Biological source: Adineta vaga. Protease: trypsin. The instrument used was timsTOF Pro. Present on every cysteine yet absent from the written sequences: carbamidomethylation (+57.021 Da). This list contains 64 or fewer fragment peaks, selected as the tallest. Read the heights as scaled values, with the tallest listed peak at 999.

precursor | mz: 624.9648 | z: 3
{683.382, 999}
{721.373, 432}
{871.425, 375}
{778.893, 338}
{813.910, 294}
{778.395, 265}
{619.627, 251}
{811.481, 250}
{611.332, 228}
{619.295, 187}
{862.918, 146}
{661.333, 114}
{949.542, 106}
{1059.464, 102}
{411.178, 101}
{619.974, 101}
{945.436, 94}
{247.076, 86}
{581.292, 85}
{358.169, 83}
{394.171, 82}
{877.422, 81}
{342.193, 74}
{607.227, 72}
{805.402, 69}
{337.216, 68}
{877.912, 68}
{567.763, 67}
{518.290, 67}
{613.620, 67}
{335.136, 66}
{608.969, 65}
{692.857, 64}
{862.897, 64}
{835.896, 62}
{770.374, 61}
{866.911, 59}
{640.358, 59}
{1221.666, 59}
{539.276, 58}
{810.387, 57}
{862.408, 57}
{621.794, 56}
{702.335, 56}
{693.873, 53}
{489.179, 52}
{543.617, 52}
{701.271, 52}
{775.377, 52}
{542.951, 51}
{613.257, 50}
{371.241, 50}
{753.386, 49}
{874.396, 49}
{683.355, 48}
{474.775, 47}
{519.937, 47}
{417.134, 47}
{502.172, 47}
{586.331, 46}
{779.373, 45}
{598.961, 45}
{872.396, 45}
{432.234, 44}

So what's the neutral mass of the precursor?
1871.873 Da, which is the difference m/z − 1.00728 multiplied by 3.

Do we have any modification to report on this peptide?
Modifications to report: none.

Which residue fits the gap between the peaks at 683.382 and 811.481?
A difference of 128.099 is observed; it matches lysine (K), residue mass 128.095.

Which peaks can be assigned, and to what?
* 371.24 = y3 +PVR
* 586.33 = y6 +GGT
* 683.38 = y7 +P
* 342.19 = y7 2+
* 811.48 = y8 +K
* 474.78 = y9 2+ +H
* 518.29 = y10 2+ +S
* 1221.67 = y11 +W
* 611.33 = y11 2+
* 692.86 = y12 2+ +Y
* 721.37 = y13 2+ +G
* 778.40 = y14 2+ +N
* 813.91 = y15 2+ +A
* 871.43 = y16 2+ +D
* 247.08 = b2 +MD
* 489.18 = b5 +ANG
* 805.40 = y15-NH3 2+
* 862.92 = y16-NH3 2+
* 619.30 = precursor-NH3 3+
* 335.14 = internal NGY
* 411.18 = internal WSH
* 539.28 = internal WSHK
* 619.63 = precursor-NH3 3+ 13C
* 778.89 = y14 2+ 13C

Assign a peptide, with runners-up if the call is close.
MDANGYWSHKPGGTPVR
Confidence: near certain, 99%

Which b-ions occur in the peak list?
b2 and b5.

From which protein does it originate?
Uncharacterized protein (XAT740_LOCUS32058, A0A815I605, Adineta ricciae), residues 259 to 275; it is shared, with other genes numbering 4.